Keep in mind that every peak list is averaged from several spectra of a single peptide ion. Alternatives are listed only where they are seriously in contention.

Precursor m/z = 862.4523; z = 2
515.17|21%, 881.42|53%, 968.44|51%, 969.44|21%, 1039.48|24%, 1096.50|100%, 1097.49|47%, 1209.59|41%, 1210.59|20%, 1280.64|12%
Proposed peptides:
  AVADSALGASPTSVHVGGK (prob. 90%)
Modified residues: none
Molecular formula: C73H122N22O26
Calculated monoisotopic mass: 1722.8901 Da
Order not shown by the fragments: A1-S5, P11-K19
Annotation: b6 515.17, y9 881.42, y10 968.44, y10 iso1 969.44, y11 1039.48, y12 1096.50, y12 iso1 1097.49, y13 1209.59, y13 iso1 1210.59, y14 1280.64

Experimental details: Derived from Zea mays. Fragmented using HCD. Low-resolution MS/MS; allow 0.5 m/z on fragment masses.